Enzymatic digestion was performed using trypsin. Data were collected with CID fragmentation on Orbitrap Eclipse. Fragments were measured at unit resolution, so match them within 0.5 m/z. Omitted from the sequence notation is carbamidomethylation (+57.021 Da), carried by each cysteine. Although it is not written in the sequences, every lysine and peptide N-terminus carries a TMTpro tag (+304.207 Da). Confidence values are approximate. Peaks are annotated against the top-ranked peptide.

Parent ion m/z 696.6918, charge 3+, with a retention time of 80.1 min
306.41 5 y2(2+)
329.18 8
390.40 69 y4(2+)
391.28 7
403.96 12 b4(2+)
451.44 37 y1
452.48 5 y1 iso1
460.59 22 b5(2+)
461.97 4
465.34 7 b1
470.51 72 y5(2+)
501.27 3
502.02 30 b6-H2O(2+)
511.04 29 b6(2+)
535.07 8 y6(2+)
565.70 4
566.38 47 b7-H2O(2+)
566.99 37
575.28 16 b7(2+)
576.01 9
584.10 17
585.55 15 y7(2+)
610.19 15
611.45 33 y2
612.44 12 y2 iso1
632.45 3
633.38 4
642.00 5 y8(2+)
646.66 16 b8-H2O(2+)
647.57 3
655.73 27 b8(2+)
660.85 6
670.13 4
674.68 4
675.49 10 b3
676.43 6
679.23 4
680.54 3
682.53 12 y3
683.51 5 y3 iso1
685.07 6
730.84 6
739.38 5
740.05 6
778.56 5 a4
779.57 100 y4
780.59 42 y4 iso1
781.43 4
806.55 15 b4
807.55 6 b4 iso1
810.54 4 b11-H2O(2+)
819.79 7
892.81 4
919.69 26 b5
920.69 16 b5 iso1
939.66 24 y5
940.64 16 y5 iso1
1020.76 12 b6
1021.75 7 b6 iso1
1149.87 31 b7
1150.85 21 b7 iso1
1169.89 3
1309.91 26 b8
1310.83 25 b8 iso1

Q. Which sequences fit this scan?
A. CPLMLTECPACK (confident)

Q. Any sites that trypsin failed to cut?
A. There are none.

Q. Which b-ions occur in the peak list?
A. b1, b3, b4, b5, b6, b7 and b8.